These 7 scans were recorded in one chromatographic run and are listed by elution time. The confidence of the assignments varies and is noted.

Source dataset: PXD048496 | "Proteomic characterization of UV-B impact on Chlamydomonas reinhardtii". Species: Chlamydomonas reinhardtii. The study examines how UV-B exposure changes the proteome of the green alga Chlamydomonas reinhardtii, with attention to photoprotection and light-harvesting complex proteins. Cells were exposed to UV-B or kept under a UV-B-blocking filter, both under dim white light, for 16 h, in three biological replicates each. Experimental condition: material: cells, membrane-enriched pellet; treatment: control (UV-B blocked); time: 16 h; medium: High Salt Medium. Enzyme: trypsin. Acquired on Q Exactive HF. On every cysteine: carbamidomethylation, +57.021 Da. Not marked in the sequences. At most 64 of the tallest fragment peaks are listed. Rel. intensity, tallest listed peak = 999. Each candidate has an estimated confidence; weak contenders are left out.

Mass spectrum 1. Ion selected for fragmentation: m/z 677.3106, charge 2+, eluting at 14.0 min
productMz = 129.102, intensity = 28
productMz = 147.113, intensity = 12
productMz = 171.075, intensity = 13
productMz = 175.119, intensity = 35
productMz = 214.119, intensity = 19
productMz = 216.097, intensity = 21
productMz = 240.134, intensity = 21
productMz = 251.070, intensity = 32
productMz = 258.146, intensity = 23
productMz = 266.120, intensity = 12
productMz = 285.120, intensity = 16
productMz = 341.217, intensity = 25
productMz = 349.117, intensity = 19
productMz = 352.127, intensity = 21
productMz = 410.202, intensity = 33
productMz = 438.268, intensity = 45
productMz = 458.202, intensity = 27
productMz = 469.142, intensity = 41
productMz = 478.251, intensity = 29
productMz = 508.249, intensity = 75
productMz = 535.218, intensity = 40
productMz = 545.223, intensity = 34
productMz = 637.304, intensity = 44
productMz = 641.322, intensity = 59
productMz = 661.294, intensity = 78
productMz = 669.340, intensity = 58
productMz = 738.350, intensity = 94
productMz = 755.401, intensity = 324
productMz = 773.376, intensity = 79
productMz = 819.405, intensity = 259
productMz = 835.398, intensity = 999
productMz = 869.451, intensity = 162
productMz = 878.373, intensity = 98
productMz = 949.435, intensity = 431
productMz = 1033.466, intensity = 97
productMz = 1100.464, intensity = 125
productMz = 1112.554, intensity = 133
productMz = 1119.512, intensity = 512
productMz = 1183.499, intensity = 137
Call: AVSM[Oxidation]NPTEGLM[Dioxidation]R (85%) or other (15%)
Mods: oxidation on M4 and dioxidation on M11; Elemental formula: C53H92N16O21S2; Bond coverage: 8 of 11; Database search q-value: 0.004; Measured neutral mass: 1352.607 Da; Order not fixed by the main ion series: A1-V2, G9-M11
What each peak is: y1 = 175.119 | b3-18 = 240.134 | b3 = 258.146 | internal SM[Oxidation]N = 349.117 | y4 = 508.249 | y5 = 637.304 | y6 = 738.350 | y7 = 835.398 | y8 = 949.435 | y10-64 = 1119.512 | y10 = 1183.499

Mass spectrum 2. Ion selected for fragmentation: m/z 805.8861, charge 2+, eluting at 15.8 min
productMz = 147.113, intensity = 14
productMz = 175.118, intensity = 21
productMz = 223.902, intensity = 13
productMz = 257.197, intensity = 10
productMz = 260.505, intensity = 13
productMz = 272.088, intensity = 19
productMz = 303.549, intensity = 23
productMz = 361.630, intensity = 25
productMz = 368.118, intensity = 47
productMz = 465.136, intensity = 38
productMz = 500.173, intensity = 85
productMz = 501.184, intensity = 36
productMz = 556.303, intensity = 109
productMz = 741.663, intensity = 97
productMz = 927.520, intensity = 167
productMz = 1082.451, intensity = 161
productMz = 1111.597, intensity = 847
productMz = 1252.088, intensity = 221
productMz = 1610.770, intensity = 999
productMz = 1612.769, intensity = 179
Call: [Formyl]-NENNPSGQGRWPVK (35%) or other (65%)
Measured neutral mass: 1609.758 Da
What each peak is: y1 = 147.113 | b2 = 272.088 | b3-18 = 368.118 | b4 = 500.173 | y10^2+ = 556.303 | y8 = 927.520 | b10 = 1082.451 | y10 = 1111.597 | precursor = 1610.770

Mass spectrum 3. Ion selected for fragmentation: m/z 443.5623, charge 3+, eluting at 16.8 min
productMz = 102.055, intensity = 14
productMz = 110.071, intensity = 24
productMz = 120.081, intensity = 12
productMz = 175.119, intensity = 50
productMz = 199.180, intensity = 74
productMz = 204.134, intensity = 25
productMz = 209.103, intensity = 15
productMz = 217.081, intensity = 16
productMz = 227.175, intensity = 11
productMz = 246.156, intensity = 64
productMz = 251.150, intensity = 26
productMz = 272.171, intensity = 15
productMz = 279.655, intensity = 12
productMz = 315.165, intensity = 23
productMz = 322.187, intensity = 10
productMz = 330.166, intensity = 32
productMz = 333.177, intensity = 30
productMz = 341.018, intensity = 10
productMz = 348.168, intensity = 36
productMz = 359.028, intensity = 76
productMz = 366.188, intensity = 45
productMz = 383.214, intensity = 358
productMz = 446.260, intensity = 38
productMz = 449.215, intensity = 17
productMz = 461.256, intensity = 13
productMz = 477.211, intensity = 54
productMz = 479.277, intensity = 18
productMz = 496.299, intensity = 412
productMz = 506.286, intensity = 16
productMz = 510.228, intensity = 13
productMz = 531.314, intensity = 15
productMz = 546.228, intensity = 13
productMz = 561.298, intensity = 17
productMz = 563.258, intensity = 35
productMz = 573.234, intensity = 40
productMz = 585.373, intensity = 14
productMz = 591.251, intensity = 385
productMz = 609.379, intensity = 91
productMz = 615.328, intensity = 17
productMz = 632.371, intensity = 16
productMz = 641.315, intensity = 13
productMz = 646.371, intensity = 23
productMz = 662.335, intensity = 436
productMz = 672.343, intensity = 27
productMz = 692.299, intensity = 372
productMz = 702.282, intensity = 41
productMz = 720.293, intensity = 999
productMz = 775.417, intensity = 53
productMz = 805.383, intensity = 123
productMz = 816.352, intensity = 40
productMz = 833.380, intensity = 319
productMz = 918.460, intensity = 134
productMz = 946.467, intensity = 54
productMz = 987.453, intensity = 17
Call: [Formyl]-YRENELLHAR (85%) or other (15%)
Mods: formylation on the N-terminus; Elemental formula: C57H89N19O18; Bond coverage: 8 of 9; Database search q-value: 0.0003; Protein's organism: Chlamydomonas reinhardtii; Measured neutral mass: 1327.665 Da; Order not fixed by the main ion series: Y1-R2
What each peak is: Imm-E = 102.055 | Imm-H = 110.071 | y1 = 175.119 | internal LL-28 = 199.180 | internal HA = 209.103 | internal LL = 227.175 | y2 = 246.156 | internal LH = 251.150 | internal LHA = 322.187 | b2 = 348.168 | y3-17 = 366.188 | y3 = 383.214 | a3 = 449.215 | b3 = 477.211 | y4-17 = 479.277 | y4 = 496.299 | a4 = 563.258 | b4 = 591.251 | y5 = 609.379 | a5 = 692.299 | b5-18 = 702.282 | b5 = 720.293 | a6 = 805.383 | b6-17 = 816.352 | b6 = 833.380 | b7 = 946.467

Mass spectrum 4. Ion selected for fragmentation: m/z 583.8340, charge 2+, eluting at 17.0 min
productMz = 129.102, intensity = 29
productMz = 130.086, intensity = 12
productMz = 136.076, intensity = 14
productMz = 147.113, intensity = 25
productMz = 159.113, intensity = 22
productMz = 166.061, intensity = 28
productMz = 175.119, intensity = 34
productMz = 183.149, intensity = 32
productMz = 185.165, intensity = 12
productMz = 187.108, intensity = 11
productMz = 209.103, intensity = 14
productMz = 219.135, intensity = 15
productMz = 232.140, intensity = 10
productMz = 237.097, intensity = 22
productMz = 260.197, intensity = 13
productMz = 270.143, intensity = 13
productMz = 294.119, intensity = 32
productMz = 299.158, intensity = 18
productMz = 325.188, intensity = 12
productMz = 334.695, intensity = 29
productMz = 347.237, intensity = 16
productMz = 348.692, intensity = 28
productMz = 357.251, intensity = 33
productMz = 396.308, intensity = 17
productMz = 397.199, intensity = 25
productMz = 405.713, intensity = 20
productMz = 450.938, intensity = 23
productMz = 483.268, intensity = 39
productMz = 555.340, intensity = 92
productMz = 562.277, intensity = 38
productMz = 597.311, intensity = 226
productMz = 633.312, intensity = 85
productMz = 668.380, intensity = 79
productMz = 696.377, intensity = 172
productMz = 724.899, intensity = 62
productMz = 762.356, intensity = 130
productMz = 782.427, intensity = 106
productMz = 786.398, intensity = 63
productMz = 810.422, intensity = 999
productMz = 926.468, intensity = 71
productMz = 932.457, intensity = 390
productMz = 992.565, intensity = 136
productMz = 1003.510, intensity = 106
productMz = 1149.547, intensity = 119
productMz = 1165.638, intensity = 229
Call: [Formyl]-RIGQNVNPIK (75%) or other (25%)
Measured neutral mass: 1165.653 Da
What each peak is: y1-18 = 129.102 | y1-17 = 130.086 | y1 = 147.113 | y2 = 260.197 | b5^2+ = 299.158 | internal NPI = 325.188 | b6^2+ = 348.692 | y3 = 357.251 | b7-17^2+ = 397.199 | b7^2+ = 405.713 | b4 = 483.268 | b5 = 597.311 | a6 = 668.380 | b6 = 696.377 | a7 = 782.427 | b7 = 810.422

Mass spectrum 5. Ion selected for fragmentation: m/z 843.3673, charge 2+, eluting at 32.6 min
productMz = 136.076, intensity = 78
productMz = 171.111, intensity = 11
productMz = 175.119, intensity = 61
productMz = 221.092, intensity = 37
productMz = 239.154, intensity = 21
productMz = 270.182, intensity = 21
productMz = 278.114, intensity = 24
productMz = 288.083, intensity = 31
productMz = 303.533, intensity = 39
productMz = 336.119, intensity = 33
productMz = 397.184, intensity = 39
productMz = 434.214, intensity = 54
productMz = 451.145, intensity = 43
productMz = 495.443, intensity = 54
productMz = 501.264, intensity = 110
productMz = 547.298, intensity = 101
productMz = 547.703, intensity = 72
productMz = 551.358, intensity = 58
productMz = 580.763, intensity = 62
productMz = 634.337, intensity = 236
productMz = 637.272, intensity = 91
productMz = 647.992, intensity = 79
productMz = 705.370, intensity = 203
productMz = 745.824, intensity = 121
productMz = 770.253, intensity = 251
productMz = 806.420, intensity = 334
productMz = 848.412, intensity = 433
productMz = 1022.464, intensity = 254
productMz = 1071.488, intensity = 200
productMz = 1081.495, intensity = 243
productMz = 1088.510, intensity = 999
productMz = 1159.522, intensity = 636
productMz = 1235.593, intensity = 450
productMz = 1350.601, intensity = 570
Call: YGDDFD[Dehydrated]GQTASLCVR (90%)
Mods: dehydration on D6; Elemental formula: C71H104N20O26S; Bond coverage: 10 of 14; Measured neutral mass: 1684.720 Da; Order not fixed by the main ion series: Y1-G2, D6-Q8, C13-V14
What each peak is: Imm-Y = 136.076 | y1 = 175.119 | b2 = 221.092 | internal GDD = 288.083 | b3 = 336.119 | y3 = 434.214 | b4 = 451.145 | y4 = 547.298 | y5 = 634.337 | y6 = 705.370 | y7 = 806.420 | y10-17 = 1071.488 | y10 = 1088.510 | y11 = 1235.593 | y12 = 1350.601

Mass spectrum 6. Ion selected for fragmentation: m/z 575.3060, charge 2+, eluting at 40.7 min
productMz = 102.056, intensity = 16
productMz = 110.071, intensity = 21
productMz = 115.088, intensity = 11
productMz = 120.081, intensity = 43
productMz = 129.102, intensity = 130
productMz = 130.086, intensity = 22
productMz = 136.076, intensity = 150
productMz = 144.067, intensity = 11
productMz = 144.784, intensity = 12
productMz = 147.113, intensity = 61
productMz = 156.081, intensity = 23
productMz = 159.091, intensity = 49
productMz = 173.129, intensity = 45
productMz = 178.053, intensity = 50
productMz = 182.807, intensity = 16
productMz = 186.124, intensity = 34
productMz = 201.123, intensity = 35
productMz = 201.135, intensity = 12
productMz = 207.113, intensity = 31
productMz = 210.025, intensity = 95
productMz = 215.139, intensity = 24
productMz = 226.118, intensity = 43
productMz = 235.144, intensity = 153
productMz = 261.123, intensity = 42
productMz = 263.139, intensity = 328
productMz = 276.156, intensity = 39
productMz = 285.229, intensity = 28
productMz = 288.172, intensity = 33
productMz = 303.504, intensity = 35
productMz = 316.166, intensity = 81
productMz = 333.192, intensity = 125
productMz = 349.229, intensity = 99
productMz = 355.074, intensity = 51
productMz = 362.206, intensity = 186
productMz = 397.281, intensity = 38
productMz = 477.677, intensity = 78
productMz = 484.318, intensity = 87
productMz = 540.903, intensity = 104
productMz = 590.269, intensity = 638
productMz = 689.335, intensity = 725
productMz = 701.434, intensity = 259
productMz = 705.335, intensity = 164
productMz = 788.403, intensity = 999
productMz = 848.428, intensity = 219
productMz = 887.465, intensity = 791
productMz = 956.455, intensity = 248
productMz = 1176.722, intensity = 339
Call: VYVVVGGFD[Dehydrated]GR (35%) or other (65%)
Measured neutral mass: 1148.597 Da
What each peak is: Imm-F = 120.081 | Imm-Y = 136.076 | a2 = 235.144 | b2 = 263.139 | b3 = 362.206 | y6 = 590.269 | y7 = 689.335 | y8 = 788.403 | y9 = 887.465

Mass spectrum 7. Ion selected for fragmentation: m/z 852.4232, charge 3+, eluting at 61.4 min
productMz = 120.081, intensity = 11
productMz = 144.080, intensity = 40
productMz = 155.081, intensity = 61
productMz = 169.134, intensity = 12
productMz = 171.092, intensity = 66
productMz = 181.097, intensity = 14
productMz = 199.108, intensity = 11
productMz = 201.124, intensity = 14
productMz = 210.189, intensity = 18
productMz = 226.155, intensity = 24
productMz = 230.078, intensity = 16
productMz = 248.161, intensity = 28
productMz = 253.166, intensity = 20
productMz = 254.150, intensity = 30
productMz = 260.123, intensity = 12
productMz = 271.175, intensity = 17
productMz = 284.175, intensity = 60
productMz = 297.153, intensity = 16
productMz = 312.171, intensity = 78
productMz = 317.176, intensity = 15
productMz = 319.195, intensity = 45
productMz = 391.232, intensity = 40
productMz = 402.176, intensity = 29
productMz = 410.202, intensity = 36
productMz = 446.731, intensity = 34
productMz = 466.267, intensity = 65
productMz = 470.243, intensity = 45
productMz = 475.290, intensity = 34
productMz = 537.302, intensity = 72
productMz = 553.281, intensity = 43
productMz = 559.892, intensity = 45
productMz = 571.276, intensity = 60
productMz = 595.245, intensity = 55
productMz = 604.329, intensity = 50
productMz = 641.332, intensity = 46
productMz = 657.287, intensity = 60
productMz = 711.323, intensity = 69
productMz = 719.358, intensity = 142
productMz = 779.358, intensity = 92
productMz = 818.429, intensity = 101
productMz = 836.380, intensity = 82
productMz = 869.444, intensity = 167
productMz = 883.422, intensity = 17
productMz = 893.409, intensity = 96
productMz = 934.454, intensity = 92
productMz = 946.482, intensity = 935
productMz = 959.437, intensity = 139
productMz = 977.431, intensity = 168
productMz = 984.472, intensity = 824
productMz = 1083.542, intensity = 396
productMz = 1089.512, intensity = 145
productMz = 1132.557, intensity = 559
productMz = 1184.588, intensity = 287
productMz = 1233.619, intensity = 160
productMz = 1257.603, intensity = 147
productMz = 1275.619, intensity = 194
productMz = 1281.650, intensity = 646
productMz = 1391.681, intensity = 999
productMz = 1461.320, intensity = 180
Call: GPVQNLDDHLANPTVN[Deamidated]NAFAFATK (95%)
Mods: deamidation on N16; Elemental formula: C113H171N31O37; Bond coverage: 12 of 23; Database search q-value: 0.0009; Measured neutral mass: 2554.248 Da; Order not fixed by the main ion series: G1-P2, Q4-L10, A11-N12, N17-F19, T23-K24
What each peak is: Imm-F = 120.081 | b2 = 155.081 | a3 = 226.155 | y2 = 248.161 | b3 = 254.150 | y3 = 319.195 | y4 = 466.267 | y5 = 537.302 | y12^2+ = 641.332 | y8 = 869.444 | b9-17 = 959.437 | y9 = 984.472 | y10 = 1083.542 | b10 = 1089.512 | y11 = 1184.588 | b12-17 = 1257.603 | y12 = 1281.650